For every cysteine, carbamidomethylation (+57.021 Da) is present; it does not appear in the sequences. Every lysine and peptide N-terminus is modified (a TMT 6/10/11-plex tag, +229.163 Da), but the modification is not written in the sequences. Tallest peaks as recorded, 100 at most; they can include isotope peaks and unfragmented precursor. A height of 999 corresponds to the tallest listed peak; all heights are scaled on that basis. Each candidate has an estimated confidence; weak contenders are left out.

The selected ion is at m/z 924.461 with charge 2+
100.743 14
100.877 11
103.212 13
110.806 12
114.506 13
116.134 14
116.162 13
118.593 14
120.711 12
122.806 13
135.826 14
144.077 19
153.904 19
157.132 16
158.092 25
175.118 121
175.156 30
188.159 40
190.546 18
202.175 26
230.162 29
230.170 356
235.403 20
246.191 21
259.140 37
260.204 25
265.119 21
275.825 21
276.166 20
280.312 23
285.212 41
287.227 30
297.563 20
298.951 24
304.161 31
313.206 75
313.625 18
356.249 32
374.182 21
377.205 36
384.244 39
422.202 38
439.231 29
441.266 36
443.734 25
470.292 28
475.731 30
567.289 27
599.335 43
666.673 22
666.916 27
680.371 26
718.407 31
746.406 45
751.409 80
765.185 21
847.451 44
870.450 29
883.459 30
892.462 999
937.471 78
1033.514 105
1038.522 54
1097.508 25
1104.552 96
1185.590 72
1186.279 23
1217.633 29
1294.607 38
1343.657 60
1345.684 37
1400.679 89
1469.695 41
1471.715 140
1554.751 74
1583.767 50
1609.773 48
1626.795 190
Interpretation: M[+15.9949]AGGTFTGEALQYTR
Confidence in the match: high
Molecular formula: C77[13C]4H127N20[15N]O26S
Monoisotopic mass: 1846.9086 Da
Intensity explained: 66%
Bond coverage: 12 of 14
Protein's organism: Mus musculus
Specificity: one end was not made by the enzyme
Residues whose order the peaks leave open: G4-T5, G8-E9
Assignments: 175.118 y1, 276.166 y2, 439.231 y3, 567.289 y4, 680.371 y5, 751.409 y6, 937.471 y8, 1038.522 y9, 1185.590 y10, 1343.657 y12, 1400.679 y13, 1471.715 y14, 377.205 b1, 1097.508 b9, 158.092 y1-NH3, 259.140 y2-NH3, 422.202 y3-NH3, 384.244 b2-CH4SO, 441.266 b3-CH4SO, 599.335 b5-CH4SO, 746.406 b6-CH4SO, 847.451 b7-CH4SO, 1033.514 b9-CH4SO, 1104.552 b10-CH4SO, 1217.633 b11-CH4SO, 1554.751 b13-H2O, 892.462 prec-CH4SO++, 230.170 tag ion

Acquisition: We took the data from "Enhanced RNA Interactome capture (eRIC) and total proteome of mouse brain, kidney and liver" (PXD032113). The analysed material came from Mus musculus. Digestion enzyme: trypsin. The peptides were measured on Orbitrap Fusion Lumos.